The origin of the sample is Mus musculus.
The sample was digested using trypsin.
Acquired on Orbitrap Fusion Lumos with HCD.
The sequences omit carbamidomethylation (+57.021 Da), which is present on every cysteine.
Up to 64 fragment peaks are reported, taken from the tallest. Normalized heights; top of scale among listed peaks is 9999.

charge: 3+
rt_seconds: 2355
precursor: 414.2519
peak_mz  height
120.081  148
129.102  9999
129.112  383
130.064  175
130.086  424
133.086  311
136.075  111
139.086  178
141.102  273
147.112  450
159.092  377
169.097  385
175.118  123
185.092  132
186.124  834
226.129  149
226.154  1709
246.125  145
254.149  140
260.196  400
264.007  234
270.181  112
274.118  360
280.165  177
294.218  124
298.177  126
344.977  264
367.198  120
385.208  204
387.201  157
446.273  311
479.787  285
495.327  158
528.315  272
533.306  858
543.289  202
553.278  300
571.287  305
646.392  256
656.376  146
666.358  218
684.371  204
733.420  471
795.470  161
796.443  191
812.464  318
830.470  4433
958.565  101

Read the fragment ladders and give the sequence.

The precursor's neutral mass is 1239.734 Da, given m/z 414.2519 and charge 3+.

y ladder, read from the C-terminal end, beginning with water plus a proton (19.018):
y1 147.112: +128.094 = K
y2 260.196: +113.084 = L/I
y3 446.273: +186.077 = W
y4 533.306: +87.033 = S
y5 646.392: +113.086 = L/I
y6 733.420: +87.028 = S
y7 830.470: +97.050 = P
y8 958.565: +128.095 = K
Final y -> MH+: 282.18 = a gap, left open

The b ladder begins at 1.007 (a proton) and is read from the N-terminus:
b2 186.124: +185.117 = a gap that could be G + K
b? 795.470: +609.346 = a gap, left open
Last b ion to whole peptide (MH+, less water): 427.26 = a gap, left open

Joining the ladders at b 186.124 and y 958.565: 97.06 = P

What the steps support is <gap 185.117>PKPSLSWLK; they leave the rest open. L stands for leucine or isoleucine, which have the same mass.

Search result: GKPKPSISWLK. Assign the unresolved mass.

- GK: calculated 185.116, observed 185.117
The peptide's calculated mass is 1239.734 Da.

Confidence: very strong
Annotated peaks:
- y1-H2O, 129.102
- y7, 830.470
- y4, 533.306
- b2, 186.124
- y6, 733.420
- y1, 147.112
- y1-NH3, 130.086
- y2, 260.196
- b2-NH3, 169.097
- imm(W), 159.092
- y7-H2O, 812.464
- b3-H2O++, 133.086
- y3, 446.273
- internal PSISW, 571.287
- y8++, 479.787
- y9++, 528.315
- y5, 646.392
- internal PSIS, 385.208
- internal PSISWL, 684.371
- b8, 795.470
- internal ISW, 387.201
- b6++, 298.177
- y8, 958.565